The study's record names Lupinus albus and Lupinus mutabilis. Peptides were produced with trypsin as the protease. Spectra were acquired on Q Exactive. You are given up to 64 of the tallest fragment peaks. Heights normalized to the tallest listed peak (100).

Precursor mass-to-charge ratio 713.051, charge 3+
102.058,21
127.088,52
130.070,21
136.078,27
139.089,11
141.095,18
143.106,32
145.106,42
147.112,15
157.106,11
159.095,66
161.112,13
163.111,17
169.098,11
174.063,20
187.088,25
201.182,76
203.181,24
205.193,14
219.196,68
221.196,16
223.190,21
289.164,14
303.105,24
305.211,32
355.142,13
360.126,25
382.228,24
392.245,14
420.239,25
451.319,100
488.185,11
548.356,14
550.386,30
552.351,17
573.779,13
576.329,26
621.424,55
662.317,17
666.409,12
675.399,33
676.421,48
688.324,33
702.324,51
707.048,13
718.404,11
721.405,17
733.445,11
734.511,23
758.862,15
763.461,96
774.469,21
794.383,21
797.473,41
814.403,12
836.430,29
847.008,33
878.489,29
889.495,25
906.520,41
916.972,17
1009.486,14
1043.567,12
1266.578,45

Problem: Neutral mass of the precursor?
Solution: The calculation (m/z − 1.00728) × 3 returns 2136.131 Da.

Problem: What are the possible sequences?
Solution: [iTRAQ8plex]-SLTN[Deamidated]DWEDHLAVK[iTRAQ8plex]
Match confidence: strong
Alternatives: none in contention

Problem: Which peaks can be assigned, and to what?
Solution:
451.319 → y1
550.386 → y2
621.424 → y3
734.511 → y4
392.245 → b1
721.405 → b4
836.430 → b5
1266.578 → b8
702.324 → b9++
758.862 → b10++
794.383 → b11++
707.048 → parent-H2O+++
305.211 → intact tag

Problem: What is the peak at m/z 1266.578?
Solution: The peak at m/z 1266.578 is the ion b8, which here means the first 8 residues (SLTNDWED), charge 1+.

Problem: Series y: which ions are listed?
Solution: y1, y2, y3 and y4.

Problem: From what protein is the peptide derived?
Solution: Putative Heat shock protein Hsp90 family (Lalb_Chr19g0130631, A0A6A4NPC8, Lupinus albus), residues 286 to 298; number of other genes with the same peptide: 1.

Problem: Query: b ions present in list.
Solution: b1, b4, b5, b8, b9, b10 and b11.